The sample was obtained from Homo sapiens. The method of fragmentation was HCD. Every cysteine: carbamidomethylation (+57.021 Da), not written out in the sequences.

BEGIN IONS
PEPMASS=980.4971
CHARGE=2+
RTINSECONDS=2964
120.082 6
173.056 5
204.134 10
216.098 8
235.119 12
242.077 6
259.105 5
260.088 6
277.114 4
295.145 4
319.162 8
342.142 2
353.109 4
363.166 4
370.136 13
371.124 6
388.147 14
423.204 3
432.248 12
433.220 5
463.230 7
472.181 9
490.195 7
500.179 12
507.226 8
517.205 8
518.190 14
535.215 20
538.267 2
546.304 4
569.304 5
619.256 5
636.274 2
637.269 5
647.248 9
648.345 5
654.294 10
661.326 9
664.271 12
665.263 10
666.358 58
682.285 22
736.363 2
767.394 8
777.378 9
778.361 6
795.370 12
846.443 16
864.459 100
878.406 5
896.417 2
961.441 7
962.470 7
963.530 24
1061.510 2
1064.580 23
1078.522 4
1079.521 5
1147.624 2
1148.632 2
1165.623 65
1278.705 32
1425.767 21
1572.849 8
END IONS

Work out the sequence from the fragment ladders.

In neutral form, the 2+ precursor at m/z 980.4971 has a mass of 1958.980 Da.

The y series is read from the C-terminus and starts from water plus a proton (19.018):
y2 204.134: +185.116 = a mass that would fit G + K
y3 319.162: +115.028 = D
y4 432.248: +113.086 = L/I
y5 569.304: +137.056 = H
y6 666.358: +97.054 = P
y8 864.459: +198.101 = a mass that would fit P + T
y9 963.530: +99.071 = V
y10 1064.580: +101.050 = T
y11 1165.623: +101.043 = T
y12 1278.705: +113.082 = L/I
y13 1425.767: +147.062 = F
y14 1572.849: +147.082 = F
What remains between the final y ion and the whole peptide (MH+)? 387.14 = residues left unassigned

b series | from N-terminus | start H+ (1.007):
b2 173.056: +172.049 = a mass that would fit D + G
b3 260.088: +87.032 = S
b4 388.147: +128.059 = Q
b5 535.215: +147.068 = F
b6 682.285: +147.070 = F
b7 795.370: +113.085 = L/I
b8 896.417: +101.047 = T

Partial sequence: [gap 172.049]SQFFLTTV[gap 198.101]PHLD[gap 185.116]. Any L could be I.

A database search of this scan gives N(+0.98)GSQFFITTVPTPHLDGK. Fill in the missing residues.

- N(+0.98)G: calculated 172.048, observed 172.049
- PT: calculated 198.100, observed 198.101
- GK: calculated 185.116, observed 185.116
Calculated mass 1958.974 Da; observed 1958.980 Da.

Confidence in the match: 99%
Peak assignments:
- y2, 204.134
- y3, 319.162
- y4, 432.248
- y5, 569.304
- y6, 666.358
- y8, 864.459
- y9, 963.530
- y10, 1064.580
- y11, 1165.623
- y12, 1278.705
- y13, 1425.767
- y14, 1572.849
- b2, 173.056
- b3, 260.088
- b4, 388.147
- b5, 535.215
- b6, 682.285
- b7, 795.370
- b8, 896.417
- y6-H2O, 648.345
- y8-H2O, 846.443
- b3-H2O, 242.077
- b4-H2O, 370.136
- b4-NH3, 371.124
- b5-H2O, 517.205
- b5-NH3, 518.190
- b6-H2O, 664.271
- b6-NH3, 665.263
- b8-H2O, 878.406
- b10-H2O, 1078.522
- a6, 654.294
- internal SQ, 216.098
- internal PH, 235.119
- internal FF, 295.145
- internal SQF, 363.166
- internal QFF, 423.204
- internal PTPH, 433.220
- internal PHLD, 463.230
- internal PTPHL, 546.304
- imm F, 120.082
- b10-H2O 13C, 1079.521